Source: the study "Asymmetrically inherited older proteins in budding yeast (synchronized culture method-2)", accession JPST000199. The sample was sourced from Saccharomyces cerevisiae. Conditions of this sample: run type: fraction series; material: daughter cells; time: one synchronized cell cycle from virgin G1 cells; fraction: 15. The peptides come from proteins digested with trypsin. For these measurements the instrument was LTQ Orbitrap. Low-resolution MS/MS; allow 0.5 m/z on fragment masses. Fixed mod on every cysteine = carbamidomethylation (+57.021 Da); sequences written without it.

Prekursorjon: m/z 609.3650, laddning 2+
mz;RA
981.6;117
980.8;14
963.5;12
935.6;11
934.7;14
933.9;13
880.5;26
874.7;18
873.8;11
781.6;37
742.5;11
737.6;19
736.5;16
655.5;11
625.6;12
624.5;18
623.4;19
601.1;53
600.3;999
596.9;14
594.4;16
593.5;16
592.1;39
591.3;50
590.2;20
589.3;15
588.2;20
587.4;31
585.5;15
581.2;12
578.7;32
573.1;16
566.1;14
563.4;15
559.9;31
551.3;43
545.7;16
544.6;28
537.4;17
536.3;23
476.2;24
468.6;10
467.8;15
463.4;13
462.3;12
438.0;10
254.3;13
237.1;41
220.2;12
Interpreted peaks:
- 781.6: y7
- 880.5: y8
- 981.6: y9
- 559.9: y10^2+
- 237.1: b2
- 536.3: b5
- 551.3: y5-H2O
- 600.3: prec-H2O^2+
Interpretation: VHTVVLSTIDK(+6.02), almost certain, 99%
Monoisotopic mass: 1216.7123 Da
Mass error: +2.6 ppm
Matched intensity: 64%
Backbone bonds with an ion: 5 of 10
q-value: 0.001
Source protein: General transcription and DNA repair factor IIH subunit TFB1 (TFB1, P32776)
Stretches of unproven order: L6-K11